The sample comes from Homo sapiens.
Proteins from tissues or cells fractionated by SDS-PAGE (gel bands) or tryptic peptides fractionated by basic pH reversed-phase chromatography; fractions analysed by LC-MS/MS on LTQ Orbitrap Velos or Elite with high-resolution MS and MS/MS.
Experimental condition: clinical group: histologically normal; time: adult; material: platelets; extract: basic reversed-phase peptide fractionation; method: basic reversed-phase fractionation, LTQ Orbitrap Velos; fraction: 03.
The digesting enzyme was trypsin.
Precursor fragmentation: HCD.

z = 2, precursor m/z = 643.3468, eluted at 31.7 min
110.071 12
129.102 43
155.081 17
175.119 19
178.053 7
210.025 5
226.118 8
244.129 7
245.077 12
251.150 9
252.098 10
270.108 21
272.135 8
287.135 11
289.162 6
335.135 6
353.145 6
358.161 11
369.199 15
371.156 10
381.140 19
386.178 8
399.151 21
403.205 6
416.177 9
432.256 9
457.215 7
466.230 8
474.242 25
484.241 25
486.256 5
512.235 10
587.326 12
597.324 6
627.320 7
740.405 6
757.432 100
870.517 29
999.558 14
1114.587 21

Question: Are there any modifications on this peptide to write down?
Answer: Reportable modification: yes; carbamylation on the N-terminus.

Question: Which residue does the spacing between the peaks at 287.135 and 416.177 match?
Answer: The distance between the peaks is 129.042, which fits the residue mass of glutamate (E), 129.043.

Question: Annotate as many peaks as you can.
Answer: 175.119 -> y1, 289.162 -> y2, 403.205 -> y3, 474.242 -> y4, 587.326 -> y5, 757.432 -> y7, 870.517 -> y8, 999.558 -> y9, 1114.587 -> y10, 287.135 -> b2, 416.177 -> b3, 272.135 -> y2-NH3, 386.178 -> y3-NH3, 457.215 -> y4-NH3, 627.320 -> y6-NH3, 740.405 -> y7-NH3, 270.108 -> b2-NH3, 399.151 -> b3-NH3, 512.235 -> b4-NH3, 245.077 -> int. DE, 358.161 -> int. DEI

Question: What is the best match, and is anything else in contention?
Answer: [Carbamyl]-KDEILGIANNR
Chance of being right: 0.99

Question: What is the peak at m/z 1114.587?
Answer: The signal at m/z 1114.587 corresponds to y10, namely the last 10 residues (DEILGIANNR), charge 1+.

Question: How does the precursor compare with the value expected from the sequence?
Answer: The calculated m/z is 643.3466, so the error is +0.3 ppm.